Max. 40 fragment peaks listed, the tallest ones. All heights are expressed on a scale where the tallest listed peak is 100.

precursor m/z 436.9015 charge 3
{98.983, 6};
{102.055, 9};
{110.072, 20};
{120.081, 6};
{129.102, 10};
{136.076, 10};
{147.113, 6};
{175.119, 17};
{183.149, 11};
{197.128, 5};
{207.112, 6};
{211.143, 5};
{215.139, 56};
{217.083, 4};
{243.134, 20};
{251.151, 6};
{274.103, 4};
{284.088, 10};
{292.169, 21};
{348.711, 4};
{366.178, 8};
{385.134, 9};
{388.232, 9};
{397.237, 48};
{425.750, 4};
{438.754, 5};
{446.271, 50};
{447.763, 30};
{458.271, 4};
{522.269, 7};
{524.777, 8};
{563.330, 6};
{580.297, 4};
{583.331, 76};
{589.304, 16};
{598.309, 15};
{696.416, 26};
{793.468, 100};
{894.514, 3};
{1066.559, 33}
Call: IEGDTPLHSAIR (0.99)
PTMs: none
Formula: C56H93N17O19
Theoretical neutral mass: 1307.6834 Da
Precursor error: -0.5 ppm
Backbone bonds with an ion: 8 of 11
Protein: Ankyrin repeat protein (SMACR_01268, A0A8S8ZSJ3)
Location: 88-99
Neutral mass: 1307.683 Da
Labelled peaks: y1+ +R (175.12) | y4+ +SAI (446.27) | y5+ +H (583.33) | y5++ (292.17) | y6+ +L (696.42) | y6++ (348.71) | y7+ +P (793.47) | y7++ (397.24) | y8+ +T (894.51) | y8++ (447.76) | y10+ +GD (1066.56) | y11++ +E (598.31) | b2+ +IE (243.13) | y7-H2O++ (388.23) | y8-H2O++ (438.75) | y10-H2O++ (524.78) | y11-H2O++ (589.30) | a2+ (215.14) | internal PL-CO (183.15) | internal PL (211.14) | internal DT (217.08) | internal LH (251.15) | internal GDT (274.10) | imm E (102.06) | imm H (110.07)

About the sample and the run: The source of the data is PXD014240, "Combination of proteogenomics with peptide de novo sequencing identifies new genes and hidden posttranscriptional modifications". The sample analysed here came from Sordaria macrospora. Experimental condition: strain: R19027 (wild type); genotype: wild type; genome: PRJNA391581; material: mycelium; time: 7 days; medium: BMM liquid medium; method: trypsin digestion, pH 8. Enzyme used for proteolysis: trypsin.